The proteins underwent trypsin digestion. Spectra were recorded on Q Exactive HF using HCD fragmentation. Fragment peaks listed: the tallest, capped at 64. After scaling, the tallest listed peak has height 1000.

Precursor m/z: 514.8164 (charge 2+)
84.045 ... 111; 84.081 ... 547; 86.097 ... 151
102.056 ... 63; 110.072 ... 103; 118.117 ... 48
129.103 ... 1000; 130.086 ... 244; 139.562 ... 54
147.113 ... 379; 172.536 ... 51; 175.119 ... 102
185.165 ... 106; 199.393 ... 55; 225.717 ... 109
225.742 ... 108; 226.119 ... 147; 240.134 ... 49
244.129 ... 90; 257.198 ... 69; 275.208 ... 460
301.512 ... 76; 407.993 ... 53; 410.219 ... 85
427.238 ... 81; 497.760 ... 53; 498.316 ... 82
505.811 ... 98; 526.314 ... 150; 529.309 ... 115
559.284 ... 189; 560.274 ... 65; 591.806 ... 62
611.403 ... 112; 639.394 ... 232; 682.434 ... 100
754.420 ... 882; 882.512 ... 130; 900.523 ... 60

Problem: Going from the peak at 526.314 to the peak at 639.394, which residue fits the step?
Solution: Gap: 113.080 | Match: leucine or isoleucine (L/I) | Residue mass: 113.084

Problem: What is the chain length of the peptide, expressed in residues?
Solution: It contains 9 residues.

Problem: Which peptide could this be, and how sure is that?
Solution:
- GRNVVIDKK - firm

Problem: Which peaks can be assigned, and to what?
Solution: 84.08 (immonium K-NH3), 86.10 (immonium L/I), 129.10 (y1-H2O), 130.09 (y1-NH3), 147.11 (y1), 244.13 (internal DK), 257.20 (y2-H2O), 275.21 (y2), 410.22 (b4-NH3), 427.24 (b4), 498.32 (a5), 505.81 (precursor-H2O(2+)), 526.31 (b5), 611.40 (a6), 639.39 (b6), 754.42 (b7), 882.51 (b8)

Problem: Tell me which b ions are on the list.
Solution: b4, b5, b6, b7 and b8.